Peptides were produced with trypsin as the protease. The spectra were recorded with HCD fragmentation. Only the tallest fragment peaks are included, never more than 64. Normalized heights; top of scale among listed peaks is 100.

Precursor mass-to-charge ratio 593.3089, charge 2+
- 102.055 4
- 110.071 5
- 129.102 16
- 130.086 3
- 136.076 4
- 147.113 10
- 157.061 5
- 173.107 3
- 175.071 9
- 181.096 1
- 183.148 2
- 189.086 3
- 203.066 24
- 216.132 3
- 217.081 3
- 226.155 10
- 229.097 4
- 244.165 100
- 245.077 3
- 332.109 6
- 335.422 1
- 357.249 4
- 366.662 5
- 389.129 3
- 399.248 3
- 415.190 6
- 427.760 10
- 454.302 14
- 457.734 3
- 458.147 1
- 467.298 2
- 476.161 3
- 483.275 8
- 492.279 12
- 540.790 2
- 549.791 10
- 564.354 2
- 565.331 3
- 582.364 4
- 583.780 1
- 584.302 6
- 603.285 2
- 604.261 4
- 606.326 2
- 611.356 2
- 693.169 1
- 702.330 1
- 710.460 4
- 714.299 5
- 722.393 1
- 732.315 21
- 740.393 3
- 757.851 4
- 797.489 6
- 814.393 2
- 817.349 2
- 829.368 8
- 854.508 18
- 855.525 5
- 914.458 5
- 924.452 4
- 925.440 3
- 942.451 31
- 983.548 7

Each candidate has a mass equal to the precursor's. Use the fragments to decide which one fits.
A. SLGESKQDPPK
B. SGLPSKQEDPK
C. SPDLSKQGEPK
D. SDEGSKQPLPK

Answer D: SDEGSKQPLPK.

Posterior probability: 99%
Explained peaks:
y1: 147.11
y2: 244.17
y3: 357.25
y4: 454.30
y5: 582.36
y6: 710.46
y7: 797.49
y7^2: 399.25
y8: 854.51
y8^2: 427.76
y9: 983.55
y9^2: 492.28
y10^2: 549.79
b2: 203.07
b3: 332.11
b4: 389.13
b5: 476.16
b6: 604.26
b7: 732.32
b7^2: 366.66
b8: 829.37
b8^2: 415.19
b9: 942.45
y1-H2O: 129.10
y1-NH3: 130.09
y2-H2O: 226.16
y5-NH3: 565.33
y9-H2O^2: 483.28
y10-H2O^2: 540.79
b5-H2O: 458.15
b7-H2O: 714.30
a2: 175.07
a9: 914.46
precursor-H2O^2: 584.30
internal-SK: 216.13
internal-DE-CO: 217.08
internal-DE: 245.08
internal-KQPL: 467.30
E immonium: 102.06